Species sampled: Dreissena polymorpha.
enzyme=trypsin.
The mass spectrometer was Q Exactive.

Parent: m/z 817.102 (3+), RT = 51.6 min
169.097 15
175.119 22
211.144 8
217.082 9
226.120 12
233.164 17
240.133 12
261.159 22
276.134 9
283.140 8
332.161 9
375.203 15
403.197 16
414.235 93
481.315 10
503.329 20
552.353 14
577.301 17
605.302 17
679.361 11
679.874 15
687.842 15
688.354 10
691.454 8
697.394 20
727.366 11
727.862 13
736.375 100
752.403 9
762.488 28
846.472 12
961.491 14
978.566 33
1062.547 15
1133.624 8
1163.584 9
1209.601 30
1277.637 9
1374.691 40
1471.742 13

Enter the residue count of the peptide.
23 residues.

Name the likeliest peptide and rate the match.
1. SEPLKAAPIAPPNTTDVEDSIKR - almost certain, 99%

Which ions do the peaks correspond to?
y1 at 175.119 | y4 at 503.329 | y7 at 846.472 | y8 at 961.491 | y9 at 1062.547 | y10 at 1163.584 | y11 at 1277.637 | y12 at 1374.691 | y12^2 at 687.842 | y13 at 1471.742 | y13^2 at 736.375 | b2 at 217.082 | b7 at 697.394 | b10 at 978.566 | y13-H2O^2 at 727.366 | y13-NH3^2 at 727.862 | AP internal at 169.097 | PL internal at 211.144 | AAP internal at 240.133 | PLKAA internal at 481.315

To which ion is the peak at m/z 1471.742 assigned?
m/z 1471.742 is due to y13, that is, the last 13 residues (PPNTTDVEDSIKR), charge 1+.

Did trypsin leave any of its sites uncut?
Missed cleavage count: 2; located after K5 and K22.

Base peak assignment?
The annotation at m/z 736.375 is y13^2, which stands for the last 13 residues (PPNTTDVEDSIKR), charge 2+.

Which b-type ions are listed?
b2, b7 and b10.